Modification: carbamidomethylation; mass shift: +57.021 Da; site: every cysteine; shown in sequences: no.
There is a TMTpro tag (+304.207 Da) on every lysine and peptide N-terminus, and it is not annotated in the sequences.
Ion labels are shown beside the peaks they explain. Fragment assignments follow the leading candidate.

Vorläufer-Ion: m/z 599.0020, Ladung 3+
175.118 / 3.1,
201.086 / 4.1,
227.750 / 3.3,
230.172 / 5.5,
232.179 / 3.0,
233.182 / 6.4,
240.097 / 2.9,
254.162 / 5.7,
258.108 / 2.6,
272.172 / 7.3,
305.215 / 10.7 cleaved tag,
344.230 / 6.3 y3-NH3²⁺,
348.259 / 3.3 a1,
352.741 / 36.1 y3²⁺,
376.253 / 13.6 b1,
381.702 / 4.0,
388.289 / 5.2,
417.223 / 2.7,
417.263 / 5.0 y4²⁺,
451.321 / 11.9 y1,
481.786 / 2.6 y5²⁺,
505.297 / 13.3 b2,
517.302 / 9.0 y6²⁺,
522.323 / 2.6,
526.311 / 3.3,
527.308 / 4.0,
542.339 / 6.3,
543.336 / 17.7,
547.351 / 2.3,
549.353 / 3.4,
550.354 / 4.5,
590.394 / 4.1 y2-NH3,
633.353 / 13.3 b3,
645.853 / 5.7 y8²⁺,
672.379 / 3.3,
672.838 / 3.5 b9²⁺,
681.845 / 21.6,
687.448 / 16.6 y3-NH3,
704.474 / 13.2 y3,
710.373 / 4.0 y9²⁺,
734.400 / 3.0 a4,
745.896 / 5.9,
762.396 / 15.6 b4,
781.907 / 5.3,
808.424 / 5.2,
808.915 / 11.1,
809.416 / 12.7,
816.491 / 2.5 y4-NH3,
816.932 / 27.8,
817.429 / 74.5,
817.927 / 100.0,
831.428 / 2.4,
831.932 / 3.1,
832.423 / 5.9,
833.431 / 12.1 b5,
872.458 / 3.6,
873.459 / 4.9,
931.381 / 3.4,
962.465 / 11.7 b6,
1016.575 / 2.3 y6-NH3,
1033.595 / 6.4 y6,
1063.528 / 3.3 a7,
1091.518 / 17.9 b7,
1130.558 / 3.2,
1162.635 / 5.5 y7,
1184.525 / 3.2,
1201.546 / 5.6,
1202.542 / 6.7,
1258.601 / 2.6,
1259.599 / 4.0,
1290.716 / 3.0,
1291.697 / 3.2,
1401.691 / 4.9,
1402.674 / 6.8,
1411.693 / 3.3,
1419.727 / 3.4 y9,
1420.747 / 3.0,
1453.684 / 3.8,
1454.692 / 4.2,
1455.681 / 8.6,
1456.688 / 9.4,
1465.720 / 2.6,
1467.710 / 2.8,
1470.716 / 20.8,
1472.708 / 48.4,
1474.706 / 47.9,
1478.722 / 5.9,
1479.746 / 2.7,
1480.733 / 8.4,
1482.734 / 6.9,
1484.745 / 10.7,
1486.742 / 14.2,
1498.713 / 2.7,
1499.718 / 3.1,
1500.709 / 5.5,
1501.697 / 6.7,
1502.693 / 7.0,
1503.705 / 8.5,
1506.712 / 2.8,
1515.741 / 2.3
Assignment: AEQEAEEPRK (almost certain)
PTMs: only the fixed ones
Elemental formula: C64[13C]14H129N17[15N]4O26
Matched intensity: 27%
Backbone bonds with an ion: 8 of 9
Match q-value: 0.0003
Protein: SH2 domain-containing protein 4A (SH2D4A, Q9H788)
Measured neutral mass: 1793.984 Da
Residues whose order the peaks leave open: P8-R9

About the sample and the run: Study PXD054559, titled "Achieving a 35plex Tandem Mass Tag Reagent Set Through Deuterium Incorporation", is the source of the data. Biological source: Homo sapiens. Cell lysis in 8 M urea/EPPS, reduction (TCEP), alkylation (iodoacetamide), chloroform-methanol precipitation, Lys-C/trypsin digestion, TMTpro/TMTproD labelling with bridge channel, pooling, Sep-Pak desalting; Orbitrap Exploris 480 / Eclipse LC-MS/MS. Recorded for this sample: material: cells. Cleaved with trypsin. Frag. method: HCD.